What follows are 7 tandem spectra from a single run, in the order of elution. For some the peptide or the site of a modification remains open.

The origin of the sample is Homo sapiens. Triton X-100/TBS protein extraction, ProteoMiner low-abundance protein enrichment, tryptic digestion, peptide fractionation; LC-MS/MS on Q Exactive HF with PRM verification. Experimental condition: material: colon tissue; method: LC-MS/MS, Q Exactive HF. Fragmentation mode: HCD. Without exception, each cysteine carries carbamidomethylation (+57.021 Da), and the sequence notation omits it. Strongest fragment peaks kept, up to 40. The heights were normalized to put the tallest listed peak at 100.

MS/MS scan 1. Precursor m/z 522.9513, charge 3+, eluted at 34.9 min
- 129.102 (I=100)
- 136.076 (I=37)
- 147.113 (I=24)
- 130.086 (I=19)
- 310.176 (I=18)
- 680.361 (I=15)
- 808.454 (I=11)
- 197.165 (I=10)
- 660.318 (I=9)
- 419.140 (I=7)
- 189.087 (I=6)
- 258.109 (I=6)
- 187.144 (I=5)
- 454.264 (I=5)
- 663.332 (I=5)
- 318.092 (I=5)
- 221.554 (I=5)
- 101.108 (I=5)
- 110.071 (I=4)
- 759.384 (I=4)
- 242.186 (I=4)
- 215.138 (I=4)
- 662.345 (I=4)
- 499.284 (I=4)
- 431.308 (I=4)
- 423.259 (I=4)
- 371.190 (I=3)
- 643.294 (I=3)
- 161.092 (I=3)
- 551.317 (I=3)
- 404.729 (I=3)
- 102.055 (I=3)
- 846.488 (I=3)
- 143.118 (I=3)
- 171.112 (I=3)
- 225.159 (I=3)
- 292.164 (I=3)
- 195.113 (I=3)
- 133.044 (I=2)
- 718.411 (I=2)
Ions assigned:
m/z 147.113: y1
m/z 310.176: y2
m/z 423.259: y3
m/z 551.317: y4
m/z 680.361: y5
m/z 808.454: y6
m/z 404.729: y6++
m/z 454.264: y7++
m/z 663.332: y11++
m/z 242.186: b2
m/z 660.318: b6
m/z 759.384: b7
m/z 129.102: y1-H2O
m/z 130.086: y1-NH3
m/z 292.164: y2-H2O
m/z 662.345: y5-H2O
m/z 225.159: b2-NH3
m/z 643.294: b6-NH3
m/z 371.190: b7-H2O++
m/z 101.108: a1
m/z 161.092: int. TS-CO
m/z 187.144: int. LT-CO
m/z 189.087: int. TS
m/z 215.138: int. LT
m/z 258.109: int. EQ
m/z 318.092: int. SDD
m/z 419.140: int. TSDD
m/z 499.284: int. KEQI
m/z 102.055: imm. E
m/z 136.076: imm. Y
Top hit: KLTSDDVKEQIYK
Certainty: very strong
Modified residues: none | Precursor mass error: +1.3 ppm | Stretches of unproven order: K1-L2, T3-D6

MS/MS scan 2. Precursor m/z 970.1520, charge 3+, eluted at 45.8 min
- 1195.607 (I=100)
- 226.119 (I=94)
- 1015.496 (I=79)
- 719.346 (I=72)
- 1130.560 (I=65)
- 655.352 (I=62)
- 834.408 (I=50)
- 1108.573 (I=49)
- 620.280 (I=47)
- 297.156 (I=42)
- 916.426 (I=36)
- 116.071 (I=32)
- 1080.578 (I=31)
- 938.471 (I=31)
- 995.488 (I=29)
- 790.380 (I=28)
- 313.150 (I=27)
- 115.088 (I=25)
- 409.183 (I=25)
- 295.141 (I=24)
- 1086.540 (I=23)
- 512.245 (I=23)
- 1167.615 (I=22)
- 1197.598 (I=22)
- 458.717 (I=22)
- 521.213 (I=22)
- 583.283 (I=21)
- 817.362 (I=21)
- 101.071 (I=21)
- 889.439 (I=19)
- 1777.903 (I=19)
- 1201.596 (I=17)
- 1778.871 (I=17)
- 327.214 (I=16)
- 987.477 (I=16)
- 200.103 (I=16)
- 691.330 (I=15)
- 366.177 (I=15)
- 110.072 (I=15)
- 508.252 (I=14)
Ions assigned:
m/z 116.071: y1
m/z 834.408: y8
m/z 1130.560: y11
m/z 1201.596: y12
m/z 327.214: b3
m/z 655.352: b7
m/z 938.471: b10
m/z 995.488: b11
m/z 1108.573: b12
m/z 1195.607: b13
m/z 889.439: b19++
m/z 719.346: y7-H2O
m/z 1015.496: y10-H2O
m/z 508.252: y10-H2O++
m/z 1080.578: a12
m/z 1167.615: a13
m/z 200.103: int. AQ
m/z 226.119: int. PQ
m/z 295.141: int. SPQ-H2O
m/z 297.156: int. QAP
m/z 313.150: int. SPQ
m/z 512.245: int. PQSAQ
m/z 521.213: int. PGDNH
m/z 583.283: int. PQSAQA
m/z 620.280: int. PGDNHV
m/z 101.071: imm. Q
m/z 110.072: imm. H
Top hit: RVASGPSPGEGISPQSAQAPQAPGDNHVVP via the M+1 peak
Certainty: strong
Modified residues: none | Stretches of unproven order: R1-A3, S4-S7, P8-E10, P14-Q18, P20-A22, P23-V29

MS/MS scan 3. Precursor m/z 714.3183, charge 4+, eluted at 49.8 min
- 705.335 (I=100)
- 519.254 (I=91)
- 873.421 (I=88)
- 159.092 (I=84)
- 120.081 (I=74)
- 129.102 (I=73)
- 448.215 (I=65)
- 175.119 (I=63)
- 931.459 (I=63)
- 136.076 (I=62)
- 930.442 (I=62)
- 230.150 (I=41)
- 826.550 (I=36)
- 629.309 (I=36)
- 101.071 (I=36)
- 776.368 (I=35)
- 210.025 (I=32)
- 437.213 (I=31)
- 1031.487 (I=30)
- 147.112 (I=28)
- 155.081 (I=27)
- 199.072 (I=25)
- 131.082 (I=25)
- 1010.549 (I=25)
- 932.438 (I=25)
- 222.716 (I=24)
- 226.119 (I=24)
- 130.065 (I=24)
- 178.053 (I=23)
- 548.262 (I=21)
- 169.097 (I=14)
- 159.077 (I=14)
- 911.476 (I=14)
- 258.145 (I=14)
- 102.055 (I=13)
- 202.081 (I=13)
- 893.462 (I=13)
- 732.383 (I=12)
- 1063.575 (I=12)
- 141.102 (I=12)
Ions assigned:
m/z 175.119: y1
m/z 448.215: y4
m/z 519.254: y5
m/z 705.335: y6
m/z 776.368: y7
m/z 873.421: y8
m/z 437.213: y8++
m/z 930.442: y9
m/z 1031.487: y10
m/z 102.055: a1
m/z 131.082: int. TG-CO
m/z 141.102: int. PA-CO
m/z 155.081: int. GP
m/z 159.077: int. TG
m/z 169.097: int. PA
m/z 202.081: int. SN
m/z 226.119: int. GPA
m/z 258.145: int. GIS
m/z 101.071: imm. Q
m/z 120.081: imm. F
m/z 159.092: imm. W
Top hit: EDEDNKKDDGISFSNQTGPAWAGSER via the M+1 peak
Certainty: weak
Competing matches: EDEDN[Deamidated]KKDDGISFSNQTGPAWAGSER - very weak; EDEDNKKDDGISFSN[Deamidated]QTGPAWAGSER - very weak; EDEDNKKDDGISFSNQ[Deamidated]TGPAWAGSER - very weak

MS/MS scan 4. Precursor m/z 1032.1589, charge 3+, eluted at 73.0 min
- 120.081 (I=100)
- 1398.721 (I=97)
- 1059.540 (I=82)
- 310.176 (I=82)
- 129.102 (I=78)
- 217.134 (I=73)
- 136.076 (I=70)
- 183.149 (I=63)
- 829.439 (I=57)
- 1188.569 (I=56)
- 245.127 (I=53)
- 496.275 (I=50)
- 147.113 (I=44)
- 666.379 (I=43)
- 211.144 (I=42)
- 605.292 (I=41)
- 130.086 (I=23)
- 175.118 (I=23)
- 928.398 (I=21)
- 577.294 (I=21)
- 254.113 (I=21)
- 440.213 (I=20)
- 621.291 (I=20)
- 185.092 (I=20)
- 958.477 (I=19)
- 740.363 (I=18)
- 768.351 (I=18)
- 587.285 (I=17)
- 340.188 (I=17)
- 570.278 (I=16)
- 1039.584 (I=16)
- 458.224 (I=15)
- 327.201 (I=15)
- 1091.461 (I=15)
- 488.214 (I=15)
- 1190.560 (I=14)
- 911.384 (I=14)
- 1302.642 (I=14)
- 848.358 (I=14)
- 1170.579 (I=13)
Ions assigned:
m/z 147.113: y1
m/z 310.176: y2
m/z 496.275: y4
m/z 666.379: y6
m/z 829.439: y7
m/z 958.477: y8
m/z 1059.540: y9
m/z 1188.569: y10
m/z 1398.721: y12
m/z 245.127: b2
m/z 605.292: b6
m/z 768.351: b7
m/z 129.102: y1-H2O
m/z 130.086: y1-NH3
m/z 1170.579: y10-H2O
m/z 488.214: b5-H2O
m/z 587.285: b6-H2O
m/z 217.134: a2
m/z 577.294: a6
m/z 740.363: a7
m/z 183.149: int. PL-CO
m/z 185.092: int. PS
m/z 211.144: int. PL
m/z 327.201: int. PTK
m/z 458.224: int. PSSSV
m/z 570.278: int. PLETE
m/z 120.081: imm. F
m/z 136.076: imm. Y
Top hit: FPSSSVYPTKDEENNPLETEYGLSVYK via the M+1 peak
Certainty: strong
Modified residues: none | Stretches of unproven order: F1-P2, S3-V6, P8-N15, P16-L17, G22-L23, S24-V25

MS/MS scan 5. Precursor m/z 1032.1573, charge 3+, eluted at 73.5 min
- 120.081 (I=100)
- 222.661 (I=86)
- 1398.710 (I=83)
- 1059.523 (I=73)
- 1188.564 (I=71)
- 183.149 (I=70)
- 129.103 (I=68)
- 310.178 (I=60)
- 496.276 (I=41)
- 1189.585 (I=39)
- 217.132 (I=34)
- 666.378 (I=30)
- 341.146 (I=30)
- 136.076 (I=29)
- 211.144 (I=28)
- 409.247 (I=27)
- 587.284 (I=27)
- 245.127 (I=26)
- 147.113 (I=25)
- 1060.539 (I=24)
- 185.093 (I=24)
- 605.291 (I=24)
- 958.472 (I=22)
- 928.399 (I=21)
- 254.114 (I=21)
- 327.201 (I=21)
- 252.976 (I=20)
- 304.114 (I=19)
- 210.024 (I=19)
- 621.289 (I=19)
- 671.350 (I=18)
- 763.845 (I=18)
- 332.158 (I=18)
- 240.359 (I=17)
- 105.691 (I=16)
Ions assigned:
m/z 147.113: y1
m/z 310.178: y2
m/z 409.247: y3
m/z 496.276: y4
m/z 666.378: y6
m/z 958.472: y8
m/z 1059.523: y9
m/z 1188.564: y10
m/z 1398.710: y12
m/z 245.127: b2
m/z 332.158: b3
m/z 605.291: b6
m/z 129.103: y1-H2O
m/z 587.284: b6-H2O
m/z 217.132: a2
m/z 183.149: int. PL-CO
m/z 185.093: int. PS
m/z 211.144: int. PL
m/z 327.201: int. PTK
m/z 621.289: int. PSSSVY
m/z 120.081: imm. F
m/z 136.076: imm. Y
Top hit: FPSSSVYPTKDEENNPLETEYGLSVYK via the M+1 peak
Certainty: strong
Modified residues: none | Stretches of unproven order: F1-P2, S4-V6, Y7-N15, P16-L17, E20-Y21, G22-L23

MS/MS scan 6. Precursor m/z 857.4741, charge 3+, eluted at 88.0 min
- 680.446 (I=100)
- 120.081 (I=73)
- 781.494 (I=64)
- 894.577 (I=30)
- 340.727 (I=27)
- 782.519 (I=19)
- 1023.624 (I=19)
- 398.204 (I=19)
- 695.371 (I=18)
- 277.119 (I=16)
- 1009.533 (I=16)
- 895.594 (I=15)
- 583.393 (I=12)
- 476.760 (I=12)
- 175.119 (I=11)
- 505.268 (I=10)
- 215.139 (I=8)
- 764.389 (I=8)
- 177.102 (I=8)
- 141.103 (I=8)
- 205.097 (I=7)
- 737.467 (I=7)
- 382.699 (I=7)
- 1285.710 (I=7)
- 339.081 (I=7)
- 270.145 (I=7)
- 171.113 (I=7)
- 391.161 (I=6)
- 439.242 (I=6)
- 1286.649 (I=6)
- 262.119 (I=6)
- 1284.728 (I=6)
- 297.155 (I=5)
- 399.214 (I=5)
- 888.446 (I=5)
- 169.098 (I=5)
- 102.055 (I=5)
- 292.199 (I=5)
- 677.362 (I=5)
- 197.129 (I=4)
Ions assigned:
m/z 175.119: y1
m/z 583.393: y5
m/z 292.199: y5++
m/z 680.446: y6
m/z 340.727: y6++
m/z 781.494: y7
m/z 894.577: y8
m/z 1023.624: y9
m/z 1284.728: y12
m/z 215.139: b2
m/z 1285.710: b12
m/z 197.129: b2-H2O
m/z 171.113: int. LG
m/z 177.102: int. GF-CO
m/z 205.097: int. GF
m/z 262.119: int. GGF
m/z 277.119: int. FE
m/z 391.161: int. GGFE
m/z 102.055: imm. E
m/z 120.081: imm. F
Top hit: TLKMSVQPTVSLGGFEITPPVVLR via the M+1 peak
Certainty: weak
Competing matches: TLKMSVQ[Deamidated]PTVSLGGFEITPPVVLR - very weak

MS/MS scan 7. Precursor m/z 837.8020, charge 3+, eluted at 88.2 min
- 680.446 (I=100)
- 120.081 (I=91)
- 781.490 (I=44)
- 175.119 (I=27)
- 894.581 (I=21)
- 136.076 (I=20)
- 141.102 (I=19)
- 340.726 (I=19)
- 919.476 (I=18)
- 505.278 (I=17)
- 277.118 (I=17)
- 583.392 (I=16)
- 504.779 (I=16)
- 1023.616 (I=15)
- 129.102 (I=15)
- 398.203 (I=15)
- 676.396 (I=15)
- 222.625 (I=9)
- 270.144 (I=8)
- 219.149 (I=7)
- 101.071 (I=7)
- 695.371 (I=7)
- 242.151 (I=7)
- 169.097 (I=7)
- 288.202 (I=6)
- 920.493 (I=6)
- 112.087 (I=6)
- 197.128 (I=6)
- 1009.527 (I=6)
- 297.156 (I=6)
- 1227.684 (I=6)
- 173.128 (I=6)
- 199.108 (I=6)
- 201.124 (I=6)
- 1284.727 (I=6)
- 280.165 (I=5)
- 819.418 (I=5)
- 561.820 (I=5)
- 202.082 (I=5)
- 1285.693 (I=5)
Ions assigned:
m/z 175.119: y1
m/z 288.202: y2
m/z 583.392: y5
m/z 680.446: y6
m/z 340.726: y6++
m/z 781.490: y7
m/z 894.581: y8
m/z 1023.616: y9
m/z 1284.727: y12
m/z 1227.684: b11
m/z 505.278: b9-H2O++
m/z 129.102: a1
m/z 173.128: int. TV-CO
m/z 197.128: int. PV
m/z 199.108: int. PT
m/z 201.124: int. TV
m/z 277.118: int. FE
m/z 101.071: imm. Q
m/z 112.087: imm. R-NH3
m/z 120.081: imm. F
Top hit: [Carbamyl]-LKMSVQPTVSLGGFEITPPVVLR
Certainty: strong
Modified residues: carbamylation on the N-terminus | Precursor mass error: -3.5 ppm | Stretches of unproven order: L1-L11, G12-F14, P19-V21